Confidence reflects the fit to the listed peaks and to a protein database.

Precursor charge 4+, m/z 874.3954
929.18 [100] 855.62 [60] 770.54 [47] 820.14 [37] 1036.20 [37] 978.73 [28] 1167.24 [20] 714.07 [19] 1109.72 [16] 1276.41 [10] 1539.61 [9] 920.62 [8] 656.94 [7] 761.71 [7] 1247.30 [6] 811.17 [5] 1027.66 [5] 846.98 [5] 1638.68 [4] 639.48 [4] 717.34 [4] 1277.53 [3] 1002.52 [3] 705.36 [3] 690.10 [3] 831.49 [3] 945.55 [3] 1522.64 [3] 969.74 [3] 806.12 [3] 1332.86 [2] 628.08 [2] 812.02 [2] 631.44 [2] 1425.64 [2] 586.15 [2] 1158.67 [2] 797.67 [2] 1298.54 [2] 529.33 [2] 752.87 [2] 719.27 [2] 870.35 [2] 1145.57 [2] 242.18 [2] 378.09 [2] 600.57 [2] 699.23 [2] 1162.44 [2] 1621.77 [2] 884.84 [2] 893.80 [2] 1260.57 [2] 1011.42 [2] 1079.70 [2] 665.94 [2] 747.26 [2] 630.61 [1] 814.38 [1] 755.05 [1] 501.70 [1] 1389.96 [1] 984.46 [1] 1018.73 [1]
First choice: IKASEGMNNGC(+57.02)DFDVFAVINNNTPEEHRC(+57.02)R
Estimated confidence: near certain
Monoisotopic mass: 3493.5562 Da; Precursor error: -1.0 ppm; Matched intensity: 78%; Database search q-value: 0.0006; Species: Pogona vitticeps; Observed mass: 3493.552 Da
Peak annotations: 656.94 -> y10++, 714.07 -> y11++ +N, 855.62 -> y14++ +AVI, 1036.20 -> y17++ +DVF, 1109.72 -> y18++ +F, 1167.24 -> y19++ +D, 1332.86 -> y22++ +NGC(+57.02), 242.18 -> b2 +IK, 529.33 -> b5 +ASE, 717.34 -> b7 +GM, 831.49 -> b8 +N, 945.55 -> b9 +N, 1002.52 -> b10 +G, 1162.44 -> b11 +C(+57.02), 1277.53 -> b12 +D, 639.48 -> b12++, 770.54 -> b14++ or y12++, 820.14 -> b15++ or y13++, 929.18 -> y15++ or b17++, 978.73 -> y16++ or b18++, 1539.61 -> b14 or y12

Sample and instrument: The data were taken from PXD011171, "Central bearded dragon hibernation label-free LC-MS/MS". Sampled organism(s): Pogona vitticeps. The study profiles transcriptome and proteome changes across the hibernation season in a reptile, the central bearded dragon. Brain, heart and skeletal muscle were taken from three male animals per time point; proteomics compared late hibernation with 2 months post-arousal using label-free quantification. Protease: trypsin. Acquisition was done on Orbitrap Fusion Lumos. Low-resolution MS/MS; allow 0.5 m/z on fragment masses.